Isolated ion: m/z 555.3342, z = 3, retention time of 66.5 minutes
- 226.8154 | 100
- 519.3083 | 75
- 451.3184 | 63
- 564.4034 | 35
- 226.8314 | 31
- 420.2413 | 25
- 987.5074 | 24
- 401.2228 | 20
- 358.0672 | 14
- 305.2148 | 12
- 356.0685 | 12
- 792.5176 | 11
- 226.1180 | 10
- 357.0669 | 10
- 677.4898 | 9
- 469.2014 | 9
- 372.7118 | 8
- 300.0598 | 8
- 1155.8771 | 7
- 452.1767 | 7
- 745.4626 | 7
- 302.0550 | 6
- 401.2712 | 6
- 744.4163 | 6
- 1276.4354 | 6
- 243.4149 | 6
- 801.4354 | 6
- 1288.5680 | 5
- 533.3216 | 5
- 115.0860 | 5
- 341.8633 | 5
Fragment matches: y1 = 451.32, y2 = 564.40, y3 = 677.49, y4 = 792.52, b1 = 420.24, b2 = 519.31, b4 = 744.42, b5 = 801.44, b7 = 987.51, internal-PQ = 226.12, internal-PQGAD = 469.20, tag ion = 305.21
Likeliest peptide: [TMTpro]-DVPQGADLLK[TMTpro], 99%
Modified residues: a TMTpro tag on the N-terminus and a TMTpro tag on K10; Calculated monoisotopic mass: 1662.9802 Da; Mass error: +0.4 ppm; Share of listed intensity explained: 51%; Bonds covered: 8 of 9; Observed mass: 1662.981 Da; Stretches of unproven order: P3-Q4

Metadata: Enzymatic digestion was performed using trypsin. MS instrument: Orbitrap Fusion Lumos.